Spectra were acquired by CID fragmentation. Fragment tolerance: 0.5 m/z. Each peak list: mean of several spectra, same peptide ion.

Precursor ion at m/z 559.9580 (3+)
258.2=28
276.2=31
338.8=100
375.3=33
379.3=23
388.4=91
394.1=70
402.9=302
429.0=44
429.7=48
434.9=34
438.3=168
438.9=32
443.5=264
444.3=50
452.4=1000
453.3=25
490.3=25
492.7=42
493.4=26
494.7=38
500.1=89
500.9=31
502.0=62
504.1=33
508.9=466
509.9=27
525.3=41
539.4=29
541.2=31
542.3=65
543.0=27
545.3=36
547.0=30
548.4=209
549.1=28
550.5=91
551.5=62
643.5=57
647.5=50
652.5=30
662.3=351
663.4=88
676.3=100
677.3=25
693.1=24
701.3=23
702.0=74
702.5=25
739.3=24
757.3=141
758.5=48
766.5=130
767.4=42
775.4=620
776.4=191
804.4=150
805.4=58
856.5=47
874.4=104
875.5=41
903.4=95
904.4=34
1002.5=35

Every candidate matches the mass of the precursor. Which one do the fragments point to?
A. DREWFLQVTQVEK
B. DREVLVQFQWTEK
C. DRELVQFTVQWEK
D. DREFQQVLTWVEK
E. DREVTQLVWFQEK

D fits best. Number of matched b and y ions: 5 for A, 5 for B, 4 for C, 19 for D and 6 for E.

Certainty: very strong
Ion assignments: 276.2 [y2], 338.8 [b5^2], 375.3 [y3], 388.4 [y6^2], 402.9 [b6^2], 443.5 [b7-H2O^2 or b7-NH3^2], 452.4 [b7^2], 508.9 [b8^2], 550.5 [b9-H2O^2], 662.3 [y5], 663.4 [y5+i], 676.3 [b5], 677.3 [b5+i], 702.0 [b11^2], 757.3 [b12-H2O^2 or y6-H2O], 766.5 [b12^2], 775.4 [y6], 776.4 [y6+i], 804.4 [b6], 805.4 [b6+i], 856.5 [y7-H2O], 874.4 [y7], 875.5 [y7+i], 903.4 [b7], 904.4 [b7+i], 1002.5 [y8]